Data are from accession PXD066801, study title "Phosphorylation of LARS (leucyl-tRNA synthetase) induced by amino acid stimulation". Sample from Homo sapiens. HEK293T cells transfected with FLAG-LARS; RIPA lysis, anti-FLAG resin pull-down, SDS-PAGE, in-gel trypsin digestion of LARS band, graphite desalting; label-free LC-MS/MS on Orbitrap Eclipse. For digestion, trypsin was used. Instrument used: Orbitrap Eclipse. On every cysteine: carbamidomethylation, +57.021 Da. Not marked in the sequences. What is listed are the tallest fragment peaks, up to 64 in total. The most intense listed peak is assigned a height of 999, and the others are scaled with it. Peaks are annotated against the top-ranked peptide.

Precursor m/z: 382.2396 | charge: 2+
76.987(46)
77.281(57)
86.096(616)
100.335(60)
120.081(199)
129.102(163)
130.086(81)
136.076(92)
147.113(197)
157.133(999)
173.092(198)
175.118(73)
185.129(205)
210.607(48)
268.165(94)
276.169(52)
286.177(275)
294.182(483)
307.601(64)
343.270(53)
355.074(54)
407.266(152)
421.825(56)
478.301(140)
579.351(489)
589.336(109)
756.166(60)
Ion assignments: 147.113 y1 +K, 294.182 y2 +F, 407.266 y3 +L, 478.301 y4 +A, 579.351 y5 +T, 185.129 b2 +AL, 286.177 b3 +T, 129.102 y1-H2O, 130.086 y1-NH3, 276.169 y2-H2O, 268.165 b3-H2O, 157.133 a2, 173.092 internal TA, 86.096 imm L/I, 120.081 imm F
Top candidate: ALTALFK, almost certain
Modifications: none
Molecular formula: C37H62N8O9
Calculated mass: 762.4640 Da
Explained intensity: 85%
Backbone bonds with an ion: 5 of 6
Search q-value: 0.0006
From protein: Ataxin-10 (ATXN10, Q9UBB4)
Position in protein: 28-34
Taxon: Homo sapiens